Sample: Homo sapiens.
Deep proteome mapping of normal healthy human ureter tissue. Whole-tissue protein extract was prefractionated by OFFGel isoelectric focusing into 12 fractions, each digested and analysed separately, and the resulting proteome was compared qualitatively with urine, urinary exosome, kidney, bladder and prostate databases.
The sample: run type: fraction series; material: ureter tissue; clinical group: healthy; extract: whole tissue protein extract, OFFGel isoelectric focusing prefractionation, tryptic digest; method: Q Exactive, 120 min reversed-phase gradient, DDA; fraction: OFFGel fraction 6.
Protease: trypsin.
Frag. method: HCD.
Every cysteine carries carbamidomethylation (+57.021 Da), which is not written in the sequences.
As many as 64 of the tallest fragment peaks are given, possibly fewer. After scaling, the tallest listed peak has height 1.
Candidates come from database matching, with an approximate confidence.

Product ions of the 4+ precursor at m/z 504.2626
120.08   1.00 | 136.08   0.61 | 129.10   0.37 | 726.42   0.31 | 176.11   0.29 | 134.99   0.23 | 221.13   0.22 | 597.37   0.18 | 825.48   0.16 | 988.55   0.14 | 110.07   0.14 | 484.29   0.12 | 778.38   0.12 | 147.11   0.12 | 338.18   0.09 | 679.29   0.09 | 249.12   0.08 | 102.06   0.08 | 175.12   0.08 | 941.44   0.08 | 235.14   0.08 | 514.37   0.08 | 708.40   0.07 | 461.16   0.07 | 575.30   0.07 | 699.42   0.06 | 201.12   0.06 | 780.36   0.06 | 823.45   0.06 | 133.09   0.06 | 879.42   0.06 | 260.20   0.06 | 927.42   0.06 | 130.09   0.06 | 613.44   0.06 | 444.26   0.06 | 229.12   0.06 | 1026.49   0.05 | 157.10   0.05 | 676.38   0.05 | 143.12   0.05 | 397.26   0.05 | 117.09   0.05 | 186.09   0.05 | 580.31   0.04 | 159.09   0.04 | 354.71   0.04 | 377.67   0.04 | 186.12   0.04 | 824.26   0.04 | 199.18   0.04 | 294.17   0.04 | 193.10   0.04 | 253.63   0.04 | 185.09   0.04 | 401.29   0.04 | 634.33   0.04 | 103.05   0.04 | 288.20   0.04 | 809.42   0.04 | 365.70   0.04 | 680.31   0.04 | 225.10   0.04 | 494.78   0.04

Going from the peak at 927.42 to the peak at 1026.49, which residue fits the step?
The step is 99.07; valine (V) has residue mass 99.07 and matches it.

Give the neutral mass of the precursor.
With 1.00728 as the proton mass, (m/z − 1.00728) × 4 = 2013.021 Da.

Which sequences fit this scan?
FTSGKYQDVYVELSHIK (near certain)

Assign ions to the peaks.
102.06 is imm(E), 110.07 is imm(H), 120.08 is imm(F), 129.10 is y1-H2O, 130.09 is y1-NH3, 136.08 is imm(Y), 147.11 is y1, 186.12 is int GK, 201.12 is int LS, 221.13 is a2, 225.10 is int SH, 229.12 is int VE, 249.12 is b2, 260.20 is y2, 338.18 is int LSH, 354.71 is y6-H2O++, 397.26 is y3, 484.29 is y4, 494.78 is y8++, 597.37 is y5, 708.40 is y6-H2O, 726.42 is y6, 825.48 is y7, 927.42 is b8, 988.55 is y8, 1026.49 is b9

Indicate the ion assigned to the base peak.
The ion imm(F) gives the peak at m/z 120.08; it corresponds to the immonium ion of phenylalanine.

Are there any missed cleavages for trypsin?
Yes, 1: after K5.

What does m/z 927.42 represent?
The identity of the m/z 927.42 peak is b8: the first 8 residues (FTSGKYQD), charge 1+.

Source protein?
TRIO and F-actin-binding protein (TRIOBP, Q9H2D6), residues 2316 to 2332.